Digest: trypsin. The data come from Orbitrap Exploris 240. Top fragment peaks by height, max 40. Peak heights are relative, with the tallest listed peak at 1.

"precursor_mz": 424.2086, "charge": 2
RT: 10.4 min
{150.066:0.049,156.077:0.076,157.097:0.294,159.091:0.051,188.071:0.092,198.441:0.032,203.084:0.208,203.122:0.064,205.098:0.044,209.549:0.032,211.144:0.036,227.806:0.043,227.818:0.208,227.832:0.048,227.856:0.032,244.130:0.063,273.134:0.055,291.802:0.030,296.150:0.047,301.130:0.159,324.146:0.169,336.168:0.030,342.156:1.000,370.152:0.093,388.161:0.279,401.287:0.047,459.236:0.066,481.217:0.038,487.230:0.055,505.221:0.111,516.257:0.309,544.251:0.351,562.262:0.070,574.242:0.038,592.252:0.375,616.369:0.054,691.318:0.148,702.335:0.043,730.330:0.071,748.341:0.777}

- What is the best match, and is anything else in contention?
  VGVSYHW (high)

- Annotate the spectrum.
  342.16 [y2+]; 748.34 [y6+]; 592.25 [y4+]; 157.10 [b2+]; 388.16 [internal-SYH]; 324.15 [y2-H2O+]; 301.13 [internal-YH]; 691.32 [y5+]; 505.22 [y3+]; 370.15 [internal-SYH-H2O]; 730.33 [y6-H2O+]; 244.13 [internal-GVS]; 273.13 [internal-YH-CO]; 487.23 [internal-VSYH]; 159.09 [W immonium]; 205.10 [y1+]; 574.24 [y4-H2O+]